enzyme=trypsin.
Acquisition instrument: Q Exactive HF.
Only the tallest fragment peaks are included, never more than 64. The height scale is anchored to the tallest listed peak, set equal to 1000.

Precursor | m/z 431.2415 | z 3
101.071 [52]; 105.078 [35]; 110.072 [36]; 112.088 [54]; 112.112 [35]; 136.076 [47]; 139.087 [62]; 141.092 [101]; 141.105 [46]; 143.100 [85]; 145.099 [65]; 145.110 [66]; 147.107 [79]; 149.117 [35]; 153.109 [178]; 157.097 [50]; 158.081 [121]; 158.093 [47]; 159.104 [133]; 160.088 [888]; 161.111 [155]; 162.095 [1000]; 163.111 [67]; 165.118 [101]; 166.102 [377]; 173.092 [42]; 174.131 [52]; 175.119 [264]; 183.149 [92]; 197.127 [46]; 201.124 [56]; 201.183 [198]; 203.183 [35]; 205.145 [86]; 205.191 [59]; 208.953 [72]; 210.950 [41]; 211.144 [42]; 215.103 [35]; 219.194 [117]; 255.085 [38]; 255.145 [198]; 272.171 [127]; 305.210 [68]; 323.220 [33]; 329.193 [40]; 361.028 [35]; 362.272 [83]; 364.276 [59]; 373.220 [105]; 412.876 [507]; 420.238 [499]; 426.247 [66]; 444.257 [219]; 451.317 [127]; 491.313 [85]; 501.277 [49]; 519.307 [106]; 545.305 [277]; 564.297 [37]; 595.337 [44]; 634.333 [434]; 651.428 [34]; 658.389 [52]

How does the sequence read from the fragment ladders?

Precursor record: m/z 431.2415 | charge 3+ | neutral mass 1290.703 Da.

y-ion series, C-terminus onward, starting at 19.018 (water plus a proton):
y1 175.119: +156.101 = R
y2 272.171: +97.052 = P
y3 373.220: +101.049 = T
y4 444.257: +71.037 = A
y5 545.305: +101.048 = T
y6 658.389: +113.084 = L/I
Going from the last y ion to the whole peptide (MH+): 633.32 = unidentified residues

The b series is read from the N-terminus and starts from a proton (1.007):
b1 420.238: +419.231 = D with the terminal +304.21
b2 519.307: +99.069 = V
b3 634.333: +115.026 = D

We match the spectrum to [+304.2054]-DVDLTATPR, calculated mass 1290.709 Da. Note that the steps do not separate L from I.

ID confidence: very strong
Peak identities:
R-17 immonium	112.088
y1-17	158.093
y1	175.119
y2-17	255.145
y2	272.171
cleaved tag	305.210
y3	373.220
b1	420.238
y4-18	426.247
y4	444.257
a2	491.313
b2	519.307
y5	545.305
b3	634.333
y6	658.389